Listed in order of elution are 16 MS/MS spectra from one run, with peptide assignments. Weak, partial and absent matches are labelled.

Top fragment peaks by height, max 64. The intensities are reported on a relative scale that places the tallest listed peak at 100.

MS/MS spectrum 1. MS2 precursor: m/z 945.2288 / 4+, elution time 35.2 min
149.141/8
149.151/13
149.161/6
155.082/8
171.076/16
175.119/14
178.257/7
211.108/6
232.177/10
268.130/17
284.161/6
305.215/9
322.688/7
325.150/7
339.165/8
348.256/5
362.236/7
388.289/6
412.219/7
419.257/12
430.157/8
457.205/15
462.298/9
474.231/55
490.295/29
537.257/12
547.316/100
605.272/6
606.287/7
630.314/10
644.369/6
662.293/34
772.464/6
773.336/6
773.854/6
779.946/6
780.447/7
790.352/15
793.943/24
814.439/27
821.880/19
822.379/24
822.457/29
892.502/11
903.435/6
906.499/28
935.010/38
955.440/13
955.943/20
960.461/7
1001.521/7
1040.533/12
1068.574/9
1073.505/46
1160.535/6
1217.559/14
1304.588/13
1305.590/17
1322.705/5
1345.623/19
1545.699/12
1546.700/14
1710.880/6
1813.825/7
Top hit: [TMTpro]-GGAGPP[Oxidation]GPEGGK[TMTpro]GPAGPP[Oxidation]GPP[Oxidation]GASGSP[Oxidation]GLQGMP[Oxidation]GER (moderate)
Identified fragments: [(155.082, "internal GP"), (171.076, "internal P[Oxidation]G"), (175.119, "y1"), (211.108, "internal PP[Oxidation]"), (268.130, "internal GPP[Oxidation]"), (284.161, "internal P[Oxidation]GL"), (305.215, "whole tag"), (325.150, "internal GPP[Oxidation]G"), (339.165, "internal AGPP[Oxidation]"), (362.236, "b1"), (412.219, "internal P[Oxidation]GLQ"), (419.257, "b2"), (457.205, "y4-NH3"), (462.298, "a3"), (474.231, "y4"), (490.295, "b3"), (537.257, "y10²⁺"), (547.316, "b4"), (605.272, "y5"), (644.369, "b5"), (662.293, "y6"), (790.352, "y7"), (793.943, "b12²⁺"), (814.439, "b7"), (821.880, "y17²⁺"), (822.379, "y17²⁺ iso1"), (822.457, "b13²⁺"), (903.435, "y8"), (906.499, "b15²⁺"), (935.010, "b16²⁺"), (955.440, "y20²⁺"), (955.943, "y20²⁺ iso1"), (960.461, "y9"), (1040.533, "b9"), (1068.574, "b19²⁺"), (1073.505, "y10"), (1160.535, "y11"), (1217.559, "y12"), (1304.588, "y13"), (1305.590, "y13 iso1"), (1545.699, "y16"), (1546.700, "y16 iso1")]

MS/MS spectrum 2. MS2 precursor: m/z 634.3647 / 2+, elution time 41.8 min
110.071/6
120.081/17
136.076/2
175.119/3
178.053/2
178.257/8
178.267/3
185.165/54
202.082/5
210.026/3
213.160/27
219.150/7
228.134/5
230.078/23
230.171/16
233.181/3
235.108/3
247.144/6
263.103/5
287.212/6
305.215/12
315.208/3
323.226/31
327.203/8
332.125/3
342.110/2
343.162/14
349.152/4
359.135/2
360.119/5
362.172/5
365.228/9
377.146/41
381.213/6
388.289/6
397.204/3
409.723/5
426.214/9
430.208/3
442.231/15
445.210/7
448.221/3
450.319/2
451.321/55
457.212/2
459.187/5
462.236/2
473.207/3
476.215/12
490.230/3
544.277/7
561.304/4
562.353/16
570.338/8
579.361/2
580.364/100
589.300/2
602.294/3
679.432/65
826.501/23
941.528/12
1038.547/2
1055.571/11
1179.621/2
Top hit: VINDFVEK[TMTpro] (very strong)
Chemical formula: C52[13C]7H95N11[15N]2O17
Monoisotopic mass: 1266.7144 Da
Order taken from the database: V1-I2
Identified fragments: [(120.081, "imm F"), (185.165, "a2"), (202.082, "internal ND-CO"), (213.160, "b2"), (219.150, "internal FV-CO"), (228.134, "internal IN"), (230.078, "internal ND"), (235.108, "internal DF-CO"), (247.144, "internal FV"), (263.103, "internal DF"), (305.215, "whole tag"), (327.203, "b3"), (343.162, "internal IND"), (362.172, "internal DFV"), (377.146, "internal NDF"), (442.231, "b4"), (451.321, "y1"), (476.215, "internal NDFV"), (490.230, "internal INDF"), (561.304, "a5"), (562.353, "y2-H2O"), (580.364, "y2"), (589.300, "b5"), (679.432, "y3"), (826.501, "y4"), (941.528, "y5"), (1038.547, "y6-NH3"), (1055.571, "y6")]

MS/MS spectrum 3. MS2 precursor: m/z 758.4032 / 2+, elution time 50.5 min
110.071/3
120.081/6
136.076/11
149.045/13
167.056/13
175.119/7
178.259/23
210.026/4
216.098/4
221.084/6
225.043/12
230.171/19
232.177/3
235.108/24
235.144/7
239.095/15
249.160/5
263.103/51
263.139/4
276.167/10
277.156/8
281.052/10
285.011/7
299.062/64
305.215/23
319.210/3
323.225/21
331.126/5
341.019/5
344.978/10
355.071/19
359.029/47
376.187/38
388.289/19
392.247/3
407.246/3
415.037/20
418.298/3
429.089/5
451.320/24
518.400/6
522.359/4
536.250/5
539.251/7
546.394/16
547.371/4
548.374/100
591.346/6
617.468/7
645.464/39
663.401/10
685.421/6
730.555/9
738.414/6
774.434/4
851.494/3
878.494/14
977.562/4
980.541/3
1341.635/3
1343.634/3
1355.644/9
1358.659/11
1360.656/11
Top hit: DFIYVSQDPK[TMTpro] (very strong)
Chemical formula: C64[13C]7H107N13[15N]2O21
Monoisotopic mass: 1514.7941 Da
Order taken from the database: D1-F2, S6-Q7
Identified fragments: [(120.081, "imm F"), (136.076, "imm Y"), (235.108, "a2"), (263.103, "b2"), (305.215, "whole tag"), (331.126, "internal SQD"), (376.187, "b3"), (451.320, "y1"), (539.251, "b4"), (548.374, "y2"), (663.401, "y3"), (774.434, "y4-NH3"), (878.494, "y5"), (977.562, "y6")]

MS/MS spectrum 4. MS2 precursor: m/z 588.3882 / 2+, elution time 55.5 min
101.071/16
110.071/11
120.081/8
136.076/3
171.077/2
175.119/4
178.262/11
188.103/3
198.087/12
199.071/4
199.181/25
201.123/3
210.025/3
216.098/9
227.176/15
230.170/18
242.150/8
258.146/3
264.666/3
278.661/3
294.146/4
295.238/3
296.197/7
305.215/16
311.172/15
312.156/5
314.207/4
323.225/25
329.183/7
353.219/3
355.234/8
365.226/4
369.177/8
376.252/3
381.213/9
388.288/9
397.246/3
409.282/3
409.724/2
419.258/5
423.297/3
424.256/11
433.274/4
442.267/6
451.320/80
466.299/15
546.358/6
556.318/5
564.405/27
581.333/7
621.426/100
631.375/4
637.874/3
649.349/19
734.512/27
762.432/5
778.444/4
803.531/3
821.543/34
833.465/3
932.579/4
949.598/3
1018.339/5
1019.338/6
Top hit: LLQSLGLK[TMTpro] (very strong)
Chemical formula: C48[13C]7H99N11[15N]2O14
Monoisotopic mass: 1174.7610 Da
Order taken from the database: none
Identified fragments: [(101.071, "imm Q"), (188.103, "internal QS-CO"), (198.087, "internal QS-H2O"), (199.181, "a2"), (201.123, "internal SL"), (216.098, "internal QS"), (227.176, "b2"), (242.150, "internal LQ"), (258.146, "internal SLG"), (305.215, "whole tag"), (311.172, "internal LQS-H2O"), (329.183, "internal LQS"), (355.234, "b3"), (424.256, "b4-H2O"), (442.267, "b4"), (451.320, "y1"), (466.299, "y6-H2O²⁺"), (564.405, "y2"), (621.426, "y3"), (734.512, "y4"), (803.531, "y5-H2O"), (821.543, "y5"), (932.579, "y6-NH3"), (949.598, "y6")]

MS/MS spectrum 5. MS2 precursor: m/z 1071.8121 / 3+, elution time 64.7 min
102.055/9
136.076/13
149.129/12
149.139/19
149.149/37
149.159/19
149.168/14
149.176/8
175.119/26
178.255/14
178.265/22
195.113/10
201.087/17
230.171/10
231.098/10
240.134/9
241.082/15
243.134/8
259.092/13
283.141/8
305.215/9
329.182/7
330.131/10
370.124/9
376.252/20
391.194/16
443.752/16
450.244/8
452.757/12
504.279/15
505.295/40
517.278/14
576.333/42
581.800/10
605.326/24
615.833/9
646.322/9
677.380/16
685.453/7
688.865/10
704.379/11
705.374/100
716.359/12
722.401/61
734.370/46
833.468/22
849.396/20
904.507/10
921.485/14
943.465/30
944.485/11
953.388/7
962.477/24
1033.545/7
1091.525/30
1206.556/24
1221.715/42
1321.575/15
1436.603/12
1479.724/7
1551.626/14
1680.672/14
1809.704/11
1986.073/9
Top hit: AEAEK[TMTpro]AEEELEEDDDDELDETLSER (very strong)
Chemical formula: C124[13C]7H206N30[15N]2O61
Monoisotopic mass: 3212.4177 Da
Order taken from the database: A1-E2, A3-K5, S23-E24
Identified fragments: [(102.055, "imm E"), (175.119, "y1"), (201.087, "b2"), (305.215, "whole tag"), (330.131, "internal EAE"), (391.194, "y3"), (443.752, "b6-H2O²⁺"), (452.757, "b6²⁺"), (504.279, "y4"), (517.278, "b7²⁺"), (581.800, "b8²⁺"), (605.326, "y5"), (646.322, "b9²⁺"), (716.359, "y6-H2O"), (734.370, "y6"), (833.468, "b5"), (849.396, "y7"), (904.507, "b6"), (953.388, "y16-NH3²⁺"), (962.477, "y8"), (1033.545, "b7"), (1091.525, "y9"), (1206.556, "y10"), (1321.575, "y11"), (1436.603, "y12"), (1551.626, "y13"), (1680.672, "y14"), (1809.704, "y15")]

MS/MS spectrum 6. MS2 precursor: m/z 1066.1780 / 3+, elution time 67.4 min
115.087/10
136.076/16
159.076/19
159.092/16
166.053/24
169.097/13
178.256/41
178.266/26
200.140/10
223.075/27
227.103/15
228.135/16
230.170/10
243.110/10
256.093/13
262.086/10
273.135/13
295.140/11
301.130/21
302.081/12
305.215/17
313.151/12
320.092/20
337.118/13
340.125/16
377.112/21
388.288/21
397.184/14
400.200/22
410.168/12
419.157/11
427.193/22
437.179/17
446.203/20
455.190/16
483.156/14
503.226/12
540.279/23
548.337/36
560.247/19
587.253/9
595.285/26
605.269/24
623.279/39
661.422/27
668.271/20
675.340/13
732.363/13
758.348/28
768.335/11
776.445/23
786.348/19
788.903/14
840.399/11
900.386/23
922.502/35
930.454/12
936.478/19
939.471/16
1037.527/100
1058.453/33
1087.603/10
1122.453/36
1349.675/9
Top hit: TC[Carbamidomethyl]DIK[TMTpro]DPSQNINWVVPEGGGGPAYNGM[Oxidation] (strong)
Chemical formula: C131[13C]7H211N35[15N]2O46S2
Monoisotopic mass: 3195.4926 Da
Order taken from the database: T1-C2, I4-K5, P7-Q9, N12-V15, P16-G21, P22-Y24
Identified fragments: [(136.076, "imm Y"), (159.076, "y2-CH4SO"), (159.092, "imm W"), (166.053, "y1"), (223.075, "y2"), (262.086, "b2"), (295.140, "internal PSQ-H2O"), (305.215, "whole tag"), (313.151, "internal PSQ"), (320.092, "y3-NH3"), (337.118, "y3"), (377.112, "b3"), (400.200, "internal NWV"), (427.193, "internal PSQN"), (446.203, "internal PAYN"), (455.190, "internal PEGGGG"), (483.156, "y4-NH3"), (503.226, "internal PAYNG"), (540.279, "internal PSQNI"), (661.422, "internal DIK[TMTpro]"), (668.271, "y6"), (675.340, "b9²⁺"), (732.363, "b10²⁺"), (776.445, "internal DIK[TMTpro]D"), (788.903, "b11²⁺"), (922.502, "b5"), (930.454, "b13-NH3²⁺"), (1037.527, "b6"), (1058.453, "y12-CH4SO"), (1122.453, "y12"), (1349.675, "b9")]

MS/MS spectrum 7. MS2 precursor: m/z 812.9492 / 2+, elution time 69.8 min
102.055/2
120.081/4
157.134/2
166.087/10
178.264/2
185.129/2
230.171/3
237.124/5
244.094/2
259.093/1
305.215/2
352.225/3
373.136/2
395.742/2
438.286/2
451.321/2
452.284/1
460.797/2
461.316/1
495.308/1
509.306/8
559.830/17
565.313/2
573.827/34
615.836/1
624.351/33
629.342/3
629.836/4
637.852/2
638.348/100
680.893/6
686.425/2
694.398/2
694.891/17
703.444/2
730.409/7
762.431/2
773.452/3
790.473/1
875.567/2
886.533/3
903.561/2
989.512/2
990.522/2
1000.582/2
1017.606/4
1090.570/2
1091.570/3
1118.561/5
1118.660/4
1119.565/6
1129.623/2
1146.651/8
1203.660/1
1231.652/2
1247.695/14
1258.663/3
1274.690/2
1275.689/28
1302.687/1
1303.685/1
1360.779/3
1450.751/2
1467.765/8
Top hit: [TMTpro]-RIESLNEEIAF (very strong)
Chemical formula: C66[13C]7H118N16[15N]2O23
Monoisotopic mass: 1623.8793 Da
Specificity: one end was not made by the enzyme
Order taken from the database: I2-E3
Identified fragments: [(102.055, "imm E"), (120.081, "imm F"), (157.134, "internal IA-CO"), (166.087, "y1"), (185.129, "internal IA"), (237.124, "y2"), (244.094, "internal NE"), (259.093, "internal EE"), (305.215, "whole tag"), (373.136, "internal NEE"), (452.284, "b5²⁺"), (461.316, "b1"), (509.306, "b6²⁺"), (565.313, "b7-NH3²⁺"), (573.827, "b7²⁺"), (629.342, "b8-H2O²⁺"), (629.836, "b8-NH3²⁺"), (638.348, "b8²⁺"), (694.891, "b9²⁺"), (703.444, "b3"), (730.409, "b10²⁺"), (773.452, "b4-NH3"), (790.473, "b4"), (875.567, "a5"), (886.533, "b5-NH3"), (903.561, "b5"), (1000.582, "b6-NH3"), (1017.606, "b6"), (1129.623, "b7-NH3"), (1146.651, "b7"), (1247.695, "a8"), (1258.663, "b8-NH3"), (1275.689, "b8")]

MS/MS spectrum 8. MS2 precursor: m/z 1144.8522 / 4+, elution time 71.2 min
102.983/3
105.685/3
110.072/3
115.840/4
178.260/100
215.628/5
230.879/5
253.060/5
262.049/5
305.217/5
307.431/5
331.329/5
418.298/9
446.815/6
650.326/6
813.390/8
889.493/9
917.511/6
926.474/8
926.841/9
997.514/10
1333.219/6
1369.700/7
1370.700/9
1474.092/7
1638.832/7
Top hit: [TMTpro]-IYTLSSNK[TMTpro]PQRPGFSHENIQGGGEPFQALYNYTPR selected as M+1 (weak)
Identified fragments: [(110.072, "imm H"), (305.217, "whole tag"), (418.298, "b1"), (650.326, "y5"), (813.390, "y6"), (926.474, "y7"), (926.841, "b19³⁺"), (997.514, "y8"), (1333.219, "b18²⁺"), (1369.700, "y11"), (1370.700, "y11 iso1")]

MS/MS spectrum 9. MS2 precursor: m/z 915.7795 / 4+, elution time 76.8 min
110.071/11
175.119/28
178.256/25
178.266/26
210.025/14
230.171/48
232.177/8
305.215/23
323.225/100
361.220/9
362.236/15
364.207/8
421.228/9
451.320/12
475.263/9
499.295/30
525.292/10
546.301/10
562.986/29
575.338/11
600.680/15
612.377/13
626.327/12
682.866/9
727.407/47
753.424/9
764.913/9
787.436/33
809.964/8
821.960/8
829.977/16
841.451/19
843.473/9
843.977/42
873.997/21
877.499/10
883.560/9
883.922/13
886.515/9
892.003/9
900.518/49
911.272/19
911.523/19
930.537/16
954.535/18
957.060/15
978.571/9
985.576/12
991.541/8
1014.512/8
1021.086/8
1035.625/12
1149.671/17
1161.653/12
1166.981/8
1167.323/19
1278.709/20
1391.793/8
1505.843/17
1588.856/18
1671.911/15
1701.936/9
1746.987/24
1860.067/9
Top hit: [TMTpro]-FRGHLDNISNNLLIGAINIENGK[TMTpro]ANSVR selected as M+2 (strong)
Chemical formula: C147[13C]14H267N45[15N]4O47
Monoisotopic mass: 3657.0360 Da
Order taken from the database: F1-L13, G15-A16, G22-K23, S26-V27
Identified fragments: [(110.071, "imm H"), (175.119, "y1"), (305.215, "whole tag"), (361.220, "y3"), (475.263, "y4"), (546.301, "y5"), (575.338, "y8²⁺"), (753.424, "y11²⁺"), (809.964, "y12²⁺"), (873.997, "y14²⁺"), (930.537, "y15²⁺"), (978.571, "y16-NH3²⁺"), (1035.625, "y7"), (1149.671, "y8"), (1278.709, "y9"), (1391.793, "y10"), (1505.843, "y11"), (1746.987, "y14"), (1860.067, "y15")]

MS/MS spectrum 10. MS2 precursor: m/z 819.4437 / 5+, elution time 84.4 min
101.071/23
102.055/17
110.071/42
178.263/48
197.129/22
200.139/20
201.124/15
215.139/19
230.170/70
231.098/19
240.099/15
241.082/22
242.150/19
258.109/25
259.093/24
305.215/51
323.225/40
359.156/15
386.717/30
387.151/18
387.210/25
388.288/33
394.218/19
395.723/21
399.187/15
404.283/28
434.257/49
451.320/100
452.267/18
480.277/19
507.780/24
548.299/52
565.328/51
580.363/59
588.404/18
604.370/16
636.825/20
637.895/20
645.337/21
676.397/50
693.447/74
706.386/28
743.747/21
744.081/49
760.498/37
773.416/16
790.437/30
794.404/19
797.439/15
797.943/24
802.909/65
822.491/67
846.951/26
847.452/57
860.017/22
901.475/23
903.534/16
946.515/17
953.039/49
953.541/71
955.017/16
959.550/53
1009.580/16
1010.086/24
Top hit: ENK[TMTpro]NLQEEISDLTEQLGEGGK[TMTpro]NVHELEK[TMTpro] (strong)
Chemical formula: C157[13C]21H293N41[15N]6O61
Monoisotopic mass: 4092.1797 Da
Order taken from the database: E1-K3, Q6-E8, I9-D11, L12-Q15, G17-V23
Identified fragments: [(101.071, "imm Q"), (102.055, "a1"), (110.071, "imm H"), (197.129, "internal LT-H2O"), (201.124, "internal IS"), (215.139, "internal LT"), (231.098, "internal TE"), (240.099, "internal QE-H2O"), (241.082, "internal EE-H2O"), (242.150, "internal LQ"), (258.109, "internal QE"), (259.093, "internal EE"), (305.215, "whole tag"), (359.156, "internal TEQ"), (386.717, "b4-H2O²⁺"), (387.151, "internal QEE"), (387.210, "b4-NH3²⁺"), (395.723, "b4²⁺"), (451.320, "y1"), (452.267, "b5²⁺"), (480.277, "y5²⁺"), (507.780, "b6-NH3²⁺"), (580.363, "y2"), (604.370, "internal GK[TMTpro]N"), (636.825, "b8-NH3²⁺"), (645.337, "b8²⁺"), (676.397, "b3"), (693.447, "y3"), (773.416, "b4-NH3"), (790.437, "b4"), (802.909, "b11²⁺"), (822.491, "y4"), (953.039, "y12²⁺"), (953.541, "y12²⁺ iso1"), (959.550, "y5"), (1009.580, "y13²⁺"), (1010.086, "y13²⁺ iso1")]

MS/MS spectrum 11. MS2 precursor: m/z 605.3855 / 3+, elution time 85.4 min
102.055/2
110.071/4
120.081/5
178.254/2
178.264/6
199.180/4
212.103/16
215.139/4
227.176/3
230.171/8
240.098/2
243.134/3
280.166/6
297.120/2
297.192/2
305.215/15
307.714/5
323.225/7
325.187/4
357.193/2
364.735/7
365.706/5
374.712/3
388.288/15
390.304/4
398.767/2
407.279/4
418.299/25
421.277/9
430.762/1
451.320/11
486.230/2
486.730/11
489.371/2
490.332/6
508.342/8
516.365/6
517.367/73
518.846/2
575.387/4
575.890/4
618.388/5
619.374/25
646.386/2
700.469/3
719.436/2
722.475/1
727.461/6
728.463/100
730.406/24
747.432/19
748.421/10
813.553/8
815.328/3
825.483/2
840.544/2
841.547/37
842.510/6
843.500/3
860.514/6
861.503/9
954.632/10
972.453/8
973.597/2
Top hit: [TMTpro]-IVPNILLE[Dehydrated]QGK[TMTpro] (strong)
Chemical formula: C72[13C]14H146N16[15N]4O21
Monoisotopic mass: 1813.1323 Da
Order taken from the database: P3-N4, E8-Q9
Identified fragments: [(199.180, "internal IL-CO"), (212.103, "internal PN"), (227.176, "internal IL"), (240.098, "internal E[Dehydrated]Q"), (297.120, "internal E[Dehydrated]QG"), (305.215, "whole tag"), (325.187, "internal PNI"), (365.706, "y4-NH3²⁺"), (390.304, "a1"), (418.299, "b1"), (430.762, "y5²⁺"), (451.320, "y1"), (489.371, "a2"), (490.332, "y2-H2O"), (508.342, "y2"), (517.367, "b2"), (618.388, "y3-H2O"), (619.374, "y3-NH3"), (700.469, "a4"), (728.463, "b4"), (730.406, "y4-NH3"), (747.432, "y4"), (813.553, "a5"), (841.547, "b5"), (842.510, "y5-H2O"), (860.514, "y5"), (954.632, "b6"), (973.597, "y6")]

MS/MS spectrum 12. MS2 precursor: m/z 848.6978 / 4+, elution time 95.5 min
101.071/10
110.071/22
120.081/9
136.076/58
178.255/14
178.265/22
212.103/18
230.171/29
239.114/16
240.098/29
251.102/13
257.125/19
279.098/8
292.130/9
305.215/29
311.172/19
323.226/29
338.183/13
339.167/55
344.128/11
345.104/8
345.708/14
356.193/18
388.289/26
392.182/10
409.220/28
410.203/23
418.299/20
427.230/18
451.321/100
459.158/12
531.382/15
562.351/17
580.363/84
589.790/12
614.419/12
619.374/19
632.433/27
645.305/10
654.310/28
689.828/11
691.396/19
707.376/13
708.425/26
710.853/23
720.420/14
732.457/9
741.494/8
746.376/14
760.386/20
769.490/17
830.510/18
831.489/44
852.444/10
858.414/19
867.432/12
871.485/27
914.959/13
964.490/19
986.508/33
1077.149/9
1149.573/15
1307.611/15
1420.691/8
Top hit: QQVAPMDDETGK[TMTpro]ELVLALYDYQEK[TMTpro] (strong)
Chemical formula: C138[13C]14H241N31[15N]4O49S
Monoisotopic mass: 3390.7514 Da
Order taken from the database: P5-L18
Identified fragments: [(101.071, "a1"), (136.076, "imm Y"), (239.114, "b2-H2O"), (240.098, "b2-NH3"), (251.102, "internal YD-CO"), (257.125, "b2"), (279.098, "internal YD"), (292.130, "internal YQ"), (305.215, "whole tag"), (338.183, "b3-H2O"), (339.167, "b3-NH3"), (344.128, "internal PMD"), (345.708, "y3-H2O²⁺"), (356.193, "b3"), (392.182, "internal LYD"), (409.220, "b4-H2O"), (410.203, "b4-NH3"), (427.230, "b4"), (451.321, "y1"), (459.158, "internal PMDD"), (562.351, "y2-H2O"), (580.363, "y2"), (619.374, "internal GK[TMTpro]E"), (691.396, "y3-NH3"), (708.425, "y3"), (720.420, "internal ETGK[TMTpro]"), (732.457, "internal GK[TMTpro]EL"), (858.414, "b13-H2O²⁺"), (871.485, "y4"), (914.959, "b14-H2O²⁺"), (964.490, "b15-H2O²⁺"), (986.508, "y5"), (1149.573, "y6")]

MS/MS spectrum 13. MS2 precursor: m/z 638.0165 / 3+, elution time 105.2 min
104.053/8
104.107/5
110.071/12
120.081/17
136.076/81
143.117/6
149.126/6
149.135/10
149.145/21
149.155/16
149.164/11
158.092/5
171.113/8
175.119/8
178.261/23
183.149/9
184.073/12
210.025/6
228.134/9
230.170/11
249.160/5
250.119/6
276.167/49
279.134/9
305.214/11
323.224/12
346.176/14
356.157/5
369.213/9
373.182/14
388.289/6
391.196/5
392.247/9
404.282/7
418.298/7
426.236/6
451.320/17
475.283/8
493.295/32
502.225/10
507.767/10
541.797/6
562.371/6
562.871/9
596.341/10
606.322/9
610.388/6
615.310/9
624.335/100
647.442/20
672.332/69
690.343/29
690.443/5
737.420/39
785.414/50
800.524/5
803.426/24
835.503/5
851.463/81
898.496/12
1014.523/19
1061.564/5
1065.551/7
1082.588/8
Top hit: none found

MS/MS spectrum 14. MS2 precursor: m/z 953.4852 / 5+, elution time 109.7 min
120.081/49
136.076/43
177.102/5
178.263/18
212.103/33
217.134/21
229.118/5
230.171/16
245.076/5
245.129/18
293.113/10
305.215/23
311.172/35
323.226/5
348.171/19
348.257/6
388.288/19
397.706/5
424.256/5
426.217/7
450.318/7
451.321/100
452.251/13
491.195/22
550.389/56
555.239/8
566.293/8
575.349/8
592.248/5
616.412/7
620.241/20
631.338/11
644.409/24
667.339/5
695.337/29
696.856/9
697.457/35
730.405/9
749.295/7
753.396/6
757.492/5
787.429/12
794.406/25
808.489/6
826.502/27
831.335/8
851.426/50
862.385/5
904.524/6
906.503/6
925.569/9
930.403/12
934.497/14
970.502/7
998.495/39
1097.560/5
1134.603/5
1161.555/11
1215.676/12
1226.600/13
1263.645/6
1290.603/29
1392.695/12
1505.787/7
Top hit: [TMTpro]-M[Oxidation]NEVGFYEPFMDEPN[Deamidated]VIPNK[TMTpro]PYTEEELVEFVK[TMTpro] (moderate) / [TMTpro]-M[Oxidation]NEVGFYEPFMDEPNVIPNK[TMTpro]PYTEEELVEFVK[TMTpro] selected as M+1 (very weak)
The extra dalton could be deamidation or an isotope peak.
Identified fragments for the first candidate: [(120.081, "imm F"), (136.076, "imm Y"), (212.103, "internal PN"), (217.134, "internal PF-CO"), (229.118, "internal EV"), (245.076, "internal DE"), (245.129, "internal PF"), (293.113, "internal YE"), (305.215, "whole tag"), (424.256, "a1"), (451.321, "y1"), (452.251, "b1"), (491.195, "internal PFMD"), (550.389, "y2"), (566.293, "b2"), (575.349, "y7-H2O²⁺"), (620.241, "internal PFMDE"), (631.338, "b3-CH4SO"), (644.409, "internal PNK[TMTpro]"), (667.339, "a3"), (695.337, "b3"), (697.457, "y3"), (730.405, "b4-CH4SO"), (749.295, "internal PYTEEE"), (757.492, "internal IPNK[TMTpro]"), (787.429, "b5-CH4SO"), (794.406, "b4"), (808.489, "y4-H2O"), (826.502, "y4"), (851.426, "b5"), (904.524, "internal PNK[TMTpro]PY"), (925.569, "y5"), (934.497, "b6-CH4SO"), (970.502, "a6"), (998.495, "b6"), (1097.560, "b7-CH4SO"), (1161.555, "b7"), (1215.676, "y15²⁺"), (1226.600, "b8-CH4SO"), (1290.603, "b8")]

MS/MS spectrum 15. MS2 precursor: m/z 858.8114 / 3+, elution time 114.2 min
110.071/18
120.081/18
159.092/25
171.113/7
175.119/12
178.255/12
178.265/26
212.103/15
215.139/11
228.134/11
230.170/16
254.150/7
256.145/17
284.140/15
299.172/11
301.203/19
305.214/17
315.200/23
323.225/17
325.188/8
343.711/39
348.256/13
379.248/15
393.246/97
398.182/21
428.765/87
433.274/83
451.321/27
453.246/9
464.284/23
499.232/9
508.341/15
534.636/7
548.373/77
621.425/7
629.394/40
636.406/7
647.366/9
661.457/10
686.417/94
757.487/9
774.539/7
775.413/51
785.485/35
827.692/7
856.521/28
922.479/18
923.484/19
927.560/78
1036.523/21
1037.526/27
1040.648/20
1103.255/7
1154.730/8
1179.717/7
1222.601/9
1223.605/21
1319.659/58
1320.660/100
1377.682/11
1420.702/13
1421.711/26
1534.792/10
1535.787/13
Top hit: [TMTpro]-QPVGVAAIITPWNFPSAMITR selected as M+1 (moderate)
Identified fragments: [(120.081, "imm F"), (159.092, "imm W"), (175.119, "y1"), (228.134, "internal GVA"), (254.150, "internal PVG"), (299.172, "internal GVAA"), (305.214, "whole tag"), (398.182, "internal PWN"), (433.274, "b1"), (499.232, "internal TPWN"), (629.394, "b3"), (686.417, "b4"), (757.487, "a5"), (775.413, "y7"), (785.485, "b5"), (856.521, "b6"), (922.479, "y8"), (923.484, "y8 iso1"), (927.560, "b7"), (1036.523, "y9"), (1037.526, "y9 iso1"), (1040.648, "b8"), (1222.601, "y10"), (1223.605, "y10 iso1"), (1319.659, "y11"), (1320.660, "y11 iso1"), (1420.702, "y12"), (1421.711, "y12 iso1")]

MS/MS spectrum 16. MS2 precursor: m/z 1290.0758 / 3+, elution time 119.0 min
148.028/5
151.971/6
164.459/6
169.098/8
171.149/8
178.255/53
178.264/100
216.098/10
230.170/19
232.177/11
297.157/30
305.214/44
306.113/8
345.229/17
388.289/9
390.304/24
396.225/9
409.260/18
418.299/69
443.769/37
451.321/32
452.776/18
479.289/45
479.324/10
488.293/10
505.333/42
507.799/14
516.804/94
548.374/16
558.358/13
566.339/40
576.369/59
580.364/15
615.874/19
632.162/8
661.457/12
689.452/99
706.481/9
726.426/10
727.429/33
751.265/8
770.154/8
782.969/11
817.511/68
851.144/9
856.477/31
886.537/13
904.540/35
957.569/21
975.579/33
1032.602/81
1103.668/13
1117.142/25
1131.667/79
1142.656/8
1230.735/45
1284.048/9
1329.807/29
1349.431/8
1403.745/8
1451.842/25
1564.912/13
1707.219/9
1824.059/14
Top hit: [TMTpro]-ISALQSAGVVVSMSPAQLGTTIYK[TMTpro]EFEK[TMTpro] selected as M+1 (strong)
Chemical formula: C156[13C]21H291N35[15N]6O51S
Monoisotopic mass: 3866.1685 Da
Order taken from the database: S12-S14, P15-T21, Y23-K24
Identified fragments: [(169.098, "internal PA"), (216.098, "internal QS"), (297.157, "internal PAQ"), (305.214, "whole tag"), (306.113, "internal SMS"), (390.304, "a1"), (418.299, "b1"), (451.321, "y1"), (505.333, "b2"), (548.374, "a3"), (558.358, "b3-H2O"), (576.369, "b3"), (580.364, "y2"), (661.457, "a4"), (689.452, "b4"), (726.426, "y6²⁺"), (727.429, "y3"), (782.969, "y7²⁺"), (817.511, "b5"), (856.477, "y4"), (886.537, "b6-H2O"), (904.540, "b6"), (957.569, "b7-H2O"), (975.579, "b7"), (1032.602, "b8"), (1117.142, "y14²⁺"), (1131.667, "b9"), (1230.735, "b10"), (1284.048, "precursor-NH3³⁺"), (1329.807, "b11"), (1451.842, "y6"), (1564.912, "y7")]

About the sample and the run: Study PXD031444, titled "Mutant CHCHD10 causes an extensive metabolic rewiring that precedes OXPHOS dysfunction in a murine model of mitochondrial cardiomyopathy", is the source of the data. Sample species: Mus musculus. Sample conditions: material: heart. enzyme=trypsin. Note that the data were acquired on Orbitrap Fusion Lumos with HCD fragmentation.